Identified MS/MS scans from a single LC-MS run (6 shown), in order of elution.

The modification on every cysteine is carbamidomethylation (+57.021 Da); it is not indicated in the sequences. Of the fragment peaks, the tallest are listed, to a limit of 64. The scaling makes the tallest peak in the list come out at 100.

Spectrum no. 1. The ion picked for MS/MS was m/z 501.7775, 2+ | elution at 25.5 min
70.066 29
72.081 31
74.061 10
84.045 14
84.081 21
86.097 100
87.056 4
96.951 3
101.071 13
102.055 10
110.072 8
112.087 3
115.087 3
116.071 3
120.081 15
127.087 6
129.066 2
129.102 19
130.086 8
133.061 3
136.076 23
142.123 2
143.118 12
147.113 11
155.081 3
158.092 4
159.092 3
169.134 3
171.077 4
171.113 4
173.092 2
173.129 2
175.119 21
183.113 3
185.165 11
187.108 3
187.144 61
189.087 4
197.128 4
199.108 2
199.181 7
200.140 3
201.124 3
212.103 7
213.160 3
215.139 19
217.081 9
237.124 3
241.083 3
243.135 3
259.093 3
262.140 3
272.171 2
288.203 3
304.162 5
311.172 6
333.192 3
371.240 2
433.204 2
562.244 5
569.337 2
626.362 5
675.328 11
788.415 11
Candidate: TLILEEER, probability 99%
Peak assignments: 74.061 -> a1, 84.045 -> immonium E-H2O, 86.097 -> immonium L/I, 102.055 -> immonium E, 112.087 -> immonium R-NH3, 158.092 -> y1-NH3, 175.119 -> y1, 187.144 -> a2, 197.128 -> b2-H2O, 215.139 -> b2, 241.083 -> EE-H2O internal, 243.135 -> LE internal, 259.093 -> EE internal, 304.162 -> y2, 433.204 -> y3, 562.244 -> y4, 675.328 -> y5, 788.415 -> y6

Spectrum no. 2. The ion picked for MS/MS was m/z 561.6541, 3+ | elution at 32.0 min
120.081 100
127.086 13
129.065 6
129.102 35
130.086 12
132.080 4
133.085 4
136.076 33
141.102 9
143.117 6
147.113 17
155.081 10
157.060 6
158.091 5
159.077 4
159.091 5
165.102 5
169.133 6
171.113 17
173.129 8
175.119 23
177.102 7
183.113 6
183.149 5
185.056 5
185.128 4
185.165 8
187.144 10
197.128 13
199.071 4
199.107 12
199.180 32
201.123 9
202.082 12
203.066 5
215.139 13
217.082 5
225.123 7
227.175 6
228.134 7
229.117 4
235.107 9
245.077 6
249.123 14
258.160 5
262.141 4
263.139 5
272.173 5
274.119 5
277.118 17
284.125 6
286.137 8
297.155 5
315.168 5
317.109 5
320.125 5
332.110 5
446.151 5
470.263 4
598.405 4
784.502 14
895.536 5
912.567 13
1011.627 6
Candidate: IINSDEVQSVVRPVK, probability 90%
Peak assignments: 129.102 -> y1-H2O, 130.086 -> y1-NH3, 147.113 -> y1, 199.180 -> a2, 227.175 -> b2, 598.405 -> y5, 784.502 -> y7, 895.536 -> y8-NH3, 912.567 -> y8, 1011.627 -> y9

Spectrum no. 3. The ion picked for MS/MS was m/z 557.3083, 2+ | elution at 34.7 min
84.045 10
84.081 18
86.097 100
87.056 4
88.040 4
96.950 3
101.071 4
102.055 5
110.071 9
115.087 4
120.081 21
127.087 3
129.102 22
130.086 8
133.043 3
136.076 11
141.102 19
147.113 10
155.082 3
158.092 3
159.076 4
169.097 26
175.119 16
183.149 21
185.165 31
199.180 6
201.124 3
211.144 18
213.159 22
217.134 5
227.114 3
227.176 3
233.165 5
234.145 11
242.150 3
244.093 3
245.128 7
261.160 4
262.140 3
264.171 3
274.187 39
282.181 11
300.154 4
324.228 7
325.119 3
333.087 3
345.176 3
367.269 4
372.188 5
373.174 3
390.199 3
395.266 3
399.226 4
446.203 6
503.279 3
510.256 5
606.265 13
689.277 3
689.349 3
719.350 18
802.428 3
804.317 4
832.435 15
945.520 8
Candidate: APLLLGCDVR, probability 95%
Peak assignments: 86.097 -> immonium L/I, 88.040 -> immonium D, 133.043 -> immonium C(cam), 141.102 -> a2, 158.092 -> y1-NH3, 169.097 -> b2, 175.119 -> y1, 183.149 -> PL-CO internal, 199.180 -> LL-CO internal, 211.144 -> PL internal, 227.176 -> LL internal, 264.171 -> b3-H2O, 274.187 -> y2, 282.181 -> b3, 324.228 -> PLL internal, 333.087 -> GCD internal, 367.269 -> a4, 372.188 -> y3-NH3, 395.266 -> b4, 606.265 -> y5, 719.350 -> y6, 832.435 -> y7, 945.520 -> y8
Likely also present: IVVIADIQDK/2 at m/z 557.33, with 147.113 -> y1, 213.159 -> b2, 262.140 -> y2, 390.199 -> y3, 503.279 -> y4, 689.349 -> y6, 802.428 -> y7

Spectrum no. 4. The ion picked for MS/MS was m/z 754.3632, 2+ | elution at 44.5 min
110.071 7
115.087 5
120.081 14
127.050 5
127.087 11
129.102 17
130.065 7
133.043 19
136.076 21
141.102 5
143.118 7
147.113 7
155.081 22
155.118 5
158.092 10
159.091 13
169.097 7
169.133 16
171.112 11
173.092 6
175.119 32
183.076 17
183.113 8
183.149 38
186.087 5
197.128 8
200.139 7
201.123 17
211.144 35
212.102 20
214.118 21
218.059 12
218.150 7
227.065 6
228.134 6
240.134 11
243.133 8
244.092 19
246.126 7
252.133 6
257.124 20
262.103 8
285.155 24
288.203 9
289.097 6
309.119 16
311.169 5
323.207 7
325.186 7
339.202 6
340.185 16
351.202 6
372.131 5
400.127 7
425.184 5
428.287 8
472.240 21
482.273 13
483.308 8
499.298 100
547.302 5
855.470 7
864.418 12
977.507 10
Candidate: EAGCLLSYDPNLR, probability 90%
Peak assignments: 133.043 -> immonium C(cam), 136.076 -> immonium Y, 158.092 -> y1-NH3, 173.092 -> a2, 175.119 -> y1, 183.076 -> b2-H2O, 288.203 -> y2, 289.097 -> AGC internal, 325.186 -> PNL internal, 400.127 -> b4-H2O, 482.273 -> y4-NH3, 499.298 -> y4, 864.418 -> y7, 977.507 -> y8

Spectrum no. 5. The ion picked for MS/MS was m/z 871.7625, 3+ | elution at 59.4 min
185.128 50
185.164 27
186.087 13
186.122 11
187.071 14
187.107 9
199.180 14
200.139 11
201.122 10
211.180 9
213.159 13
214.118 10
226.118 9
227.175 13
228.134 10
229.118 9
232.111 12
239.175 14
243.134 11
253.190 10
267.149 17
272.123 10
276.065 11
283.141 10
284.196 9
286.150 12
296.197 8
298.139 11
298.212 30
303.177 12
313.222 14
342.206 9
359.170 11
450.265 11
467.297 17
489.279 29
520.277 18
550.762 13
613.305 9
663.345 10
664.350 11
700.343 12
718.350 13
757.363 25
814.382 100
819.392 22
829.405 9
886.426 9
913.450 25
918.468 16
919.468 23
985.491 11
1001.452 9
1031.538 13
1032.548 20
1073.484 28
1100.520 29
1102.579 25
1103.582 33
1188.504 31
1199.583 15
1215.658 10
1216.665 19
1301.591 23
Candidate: VKEETGGQGVDVILDCVGGSYFQR, probability 99%
Peak assignments: 214.118 -> VGG internal, 272.123 -> GVD internal, 286.150 -> y2-NH3, 303.177 -> y2, 550.762 -> b11^2+, 613.305 -> y4, 700.343 -> y5, 757.363 -> y6, 814.382 -> y7, 829.405 -> b8, 886.426 -> b9, 913.450 -> y8, 985.491 -> b10, 1073.484 -> y9, 1100.520 -> b11, 1188.504 -> y10, 1199.583 -> b12, 1301.591 -> y11

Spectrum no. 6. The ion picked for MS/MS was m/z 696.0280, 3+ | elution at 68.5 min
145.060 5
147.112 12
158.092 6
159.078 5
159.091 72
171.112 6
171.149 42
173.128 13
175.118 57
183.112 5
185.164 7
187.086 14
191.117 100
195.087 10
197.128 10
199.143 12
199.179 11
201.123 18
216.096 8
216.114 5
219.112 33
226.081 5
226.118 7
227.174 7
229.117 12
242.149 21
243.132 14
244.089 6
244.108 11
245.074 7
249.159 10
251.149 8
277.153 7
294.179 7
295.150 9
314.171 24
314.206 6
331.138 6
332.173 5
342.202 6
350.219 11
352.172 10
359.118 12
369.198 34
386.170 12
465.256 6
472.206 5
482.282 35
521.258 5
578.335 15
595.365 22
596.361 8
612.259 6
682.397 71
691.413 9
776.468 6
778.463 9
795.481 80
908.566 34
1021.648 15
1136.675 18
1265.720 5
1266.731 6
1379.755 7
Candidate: AFSGWGTNEDLIISILGHR, probability 99%
Peak assignments: 145.060 -> SG internal, 158.092 -> y1-NH3, 159.078 -> GT internal, 159.091 -> immonium W, 171.112 -> LG internal, 173.128 -> IS-CO internal, 175.118 -> y1, 183.112 -> IS-H2O internal, 191.117 -> a2, 195.087 -> GH internal, 199.179 -> LI-CO internal, 201.123 -> IS internal, 216.096 -> TN internal, 216.114 -> GW-CO internal, 219.112 -> b2, 227.174 -> LI internal, 229.117 -> DL internal, 244.108 -> GW internal, 245.074 -> ED internal, 295.150 -> y2-NH3, 314.206 -> IIS internal, 331.138 -> SGW internal, 342.202 -> DLI internal, 352.172 -> y3-NH3, 359.118 -> NED internal, 369.198 -> y3, 465.256 -> y4-NH3, 472.206 -> NEDL internal, 482.282 -> y4, 578.335 -> y5-NH3, 595.365 -> y5, 682.397 -> y6, 795.481 -> y7, 908.566 -> y8, 1021.648 -> y9, 1136.675 -> y10, 1265.720 -> y11, 1266.731 -> y11 M+1, 1379.755 -> y12

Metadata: Protease: trypsin. Fragmentation technique: HCD.